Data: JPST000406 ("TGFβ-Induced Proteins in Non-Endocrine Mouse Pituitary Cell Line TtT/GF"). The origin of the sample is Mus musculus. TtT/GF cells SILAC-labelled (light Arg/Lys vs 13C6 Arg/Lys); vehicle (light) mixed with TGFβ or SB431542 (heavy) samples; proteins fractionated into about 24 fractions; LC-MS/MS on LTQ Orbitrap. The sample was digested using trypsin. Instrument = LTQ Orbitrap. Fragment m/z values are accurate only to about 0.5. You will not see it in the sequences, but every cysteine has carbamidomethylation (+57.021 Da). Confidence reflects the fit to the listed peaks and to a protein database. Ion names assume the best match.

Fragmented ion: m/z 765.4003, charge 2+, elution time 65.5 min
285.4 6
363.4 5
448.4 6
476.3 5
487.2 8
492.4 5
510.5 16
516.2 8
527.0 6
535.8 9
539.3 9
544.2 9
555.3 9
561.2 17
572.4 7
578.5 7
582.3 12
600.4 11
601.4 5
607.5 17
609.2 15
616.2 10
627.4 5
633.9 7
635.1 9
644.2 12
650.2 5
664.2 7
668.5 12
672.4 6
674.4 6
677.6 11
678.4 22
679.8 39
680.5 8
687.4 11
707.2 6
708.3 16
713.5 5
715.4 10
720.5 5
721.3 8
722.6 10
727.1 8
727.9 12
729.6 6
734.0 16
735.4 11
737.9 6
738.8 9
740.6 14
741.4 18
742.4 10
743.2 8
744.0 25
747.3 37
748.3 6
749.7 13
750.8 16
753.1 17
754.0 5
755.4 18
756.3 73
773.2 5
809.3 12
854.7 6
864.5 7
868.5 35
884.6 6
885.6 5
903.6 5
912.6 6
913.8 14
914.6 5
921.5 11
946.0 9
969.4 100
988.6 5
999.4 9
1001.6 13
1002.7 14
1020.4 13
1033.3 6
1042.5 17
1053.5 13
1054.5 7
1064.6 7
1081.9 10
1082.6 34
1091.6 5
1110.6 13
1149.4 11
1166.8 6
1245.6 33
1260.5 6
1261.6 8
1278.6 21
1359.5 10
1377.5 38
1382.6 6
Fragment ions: 510.5 = y4 | 609.2 = y5 | 708.3 = y6 | 868.5 = y7 | 969.4 = y8 | 1082.6 = y9 | 1245.6 = y10 | 687.4 = y11(2+) | 561.2 = b5 | 921.5 = b8 | 1020.4 = b9 | 1149.4 = b10 | 1278.6 = b11 | 1377.5 = b12 | 1064.6 = y9-H2O | 544.2 = b5-NH3 | 644.2 = b6-H2O | 1260.5 = b11-H2O | 1261.6 = b11-NH3 | 1359.5 = b12-H2O | 756.3 = parent-H2O(2+)
Plausible peptides:
1. VGQYLTCVVEEVK(+6) (prob. 99%)
Monoisotopic mass: 1528.7903 Da
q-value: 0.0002
Order taken from the database: V1-G2